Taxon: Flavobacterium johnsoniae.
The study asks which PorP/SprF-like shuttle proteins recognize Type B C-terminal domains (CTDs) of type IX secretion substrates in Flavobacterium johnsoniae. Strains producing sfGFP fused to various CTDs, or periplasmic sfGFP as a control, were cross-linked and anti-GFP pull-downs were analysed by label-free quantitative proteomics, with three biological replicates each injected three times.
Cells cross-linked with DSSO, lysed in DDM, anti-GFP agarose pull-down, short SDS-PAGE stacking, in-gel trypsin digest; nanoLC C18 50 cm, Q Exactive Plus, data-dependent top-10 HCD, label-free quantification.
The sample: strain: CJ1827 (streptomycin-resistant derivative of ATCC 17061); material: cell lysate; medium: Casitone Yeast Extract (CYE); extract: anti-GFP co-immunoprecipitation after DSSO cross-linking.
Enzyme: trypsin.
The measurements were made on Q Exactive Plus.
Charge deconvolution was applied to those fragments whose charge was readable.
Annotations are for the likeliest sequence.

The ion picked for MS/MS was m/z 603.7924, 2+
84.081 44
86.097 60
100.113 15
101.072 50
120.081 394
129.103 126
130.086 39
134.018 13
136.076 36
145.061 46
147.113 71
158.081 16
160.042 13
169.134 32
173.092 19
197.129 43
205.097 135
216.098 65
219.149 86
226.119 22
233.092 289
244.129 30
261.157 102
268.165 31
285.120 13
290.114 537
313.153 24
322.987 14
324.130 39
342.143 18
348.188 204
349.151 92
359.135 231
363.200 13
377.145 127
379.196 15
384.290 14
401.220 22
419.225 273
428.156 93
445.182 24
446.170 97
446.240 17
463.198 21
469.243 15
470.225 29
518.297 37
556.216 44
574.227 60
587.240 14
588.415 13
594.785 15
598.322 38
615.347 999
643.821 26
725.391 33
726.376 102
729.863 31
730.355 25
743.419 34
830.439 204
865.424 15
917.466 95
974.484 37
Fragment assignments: 147.113: y1+ +K, 261.157: y2+ +N, 348.188: y3+ +S, 419.225: y4+ +A, 518.297: y5+ +V, 615.347: y6+ +P, 830.439: y8+ +SQ, 917.466: y9+ +S, 974.484: y10+ +G, 233.092: b2+ +(+27.99)-GF, 290.114: b3+ +G, 377.145: b4+ +S, 129.103: y1-H2O+, 130.086: y1-NH3+, 244.129: y2-NH3+, 598.322: y6-NH3+, 725.391: y7-H2O+, 726.376: y7-NH3+, 363.200: y7-H2O++, 359.135: b4-H2O+, 446.170: b5-H2O+, 574.227: b6-H2O+, 205.097: a2+, 349.151: a4+, 594.785: precursor-H2O++, 145.061: int GS, 169.134: int PV-CO, 197.129: int PV, 216.098: int SQ, 226.119: int QP, 268.165: int PVA, 313.153: int SQP, 469.243: int PVASN, 84.081: K-NH3 immonium, 101.072: Q immonium, 120.081: F immonium
Sequences that fit:
1. (+27.99)-GFGSSQPVASNK (0.90)
Theoretical neutral mass: 1205.5677 Da | Error: +2.1 ppm | Backbone bonds with an ion: 9 of 11